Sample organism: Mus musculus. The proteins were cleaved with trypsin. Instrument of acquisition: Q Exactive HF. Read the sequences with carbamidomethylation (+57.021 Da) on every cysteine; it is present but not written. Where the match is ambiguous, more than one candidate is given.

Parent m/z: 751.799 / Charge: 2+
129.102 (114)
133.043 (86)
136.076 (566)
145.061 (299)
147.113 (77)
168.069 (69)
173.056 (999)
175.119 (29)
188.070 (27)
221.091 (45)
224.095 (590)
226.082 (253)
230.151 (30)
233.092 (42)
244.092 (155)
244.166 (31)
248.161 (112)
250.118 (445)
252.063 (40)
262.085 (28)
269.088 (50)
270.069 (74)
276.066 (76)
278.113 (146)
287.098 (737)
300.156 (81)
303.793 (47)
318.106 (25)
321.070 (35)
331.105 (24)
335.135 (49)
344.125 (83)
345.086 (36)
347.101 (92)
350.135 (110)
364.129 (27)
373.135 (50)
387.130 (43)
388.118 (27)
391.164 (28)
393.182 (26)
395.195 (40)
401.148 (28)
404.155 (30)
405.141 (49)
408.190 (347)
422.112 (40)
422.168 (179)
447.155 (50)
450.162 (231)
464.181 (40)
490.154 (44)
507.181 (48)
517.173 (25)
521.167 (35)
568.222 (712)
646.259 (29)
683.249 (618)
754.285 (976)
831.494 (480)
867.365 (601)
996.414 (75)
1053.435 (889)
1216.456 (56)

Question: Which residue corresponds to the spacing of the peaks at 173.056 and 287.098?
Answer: The gap amounts to 114.042; the matching residue is asparagine (N) at residue mass 114.043.

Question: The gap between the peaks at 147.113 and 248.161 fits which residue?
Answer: A difference of 101.048 is observed; it matches threonine (T), residue mass 101.048.

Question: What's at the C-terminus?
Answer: Lysine, symbol K.

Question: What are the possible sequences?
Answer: [Carbamyl]-ENYGELADCCTK
Posterior probability: 90%

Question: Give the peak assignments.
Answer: 147.113: y1, 248.161: y2, 408.190: y3, 568.222: y4, 683.249: y5, 754.285: y6, 867.365: y7, 996.414: y8, 1053.435: y9, 173.056: b1, 287.098: b2, 450.162: b3, 507.181: b4, 129.102: y1-H2O, 230.151: y2-H2O, 391.164: y3-NH3, 269.088: b2-H2O, 270.069: b2-NH3, 490.154: b4-NH3, 145.061: a1, 422.168: a3, 221.091: internal YG, 250.118: internal NY-CO, 262.085: internal CT, 276.066: internal DC, 278.113: internal NY, 300.156: internal GEL, 321.070: internal CC, 335.135: internal NYG, 347.101: internal ADC, 350.135: internal YGE, 464.181: internal NYGE, 133.043: imm(C(cam)), 136.076: imm(Y)

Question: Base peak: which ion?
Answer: That peak, m/z 173.056, is b1: the first residue (E), charge 1+.

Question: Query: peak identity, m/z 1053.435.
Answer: The signal at m/z 1053.435 corresponds to y9, namely the last 9 residues (GELADCCTK), charge 1+.

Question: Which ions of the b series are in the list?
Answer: b1, b2, b3 and b4.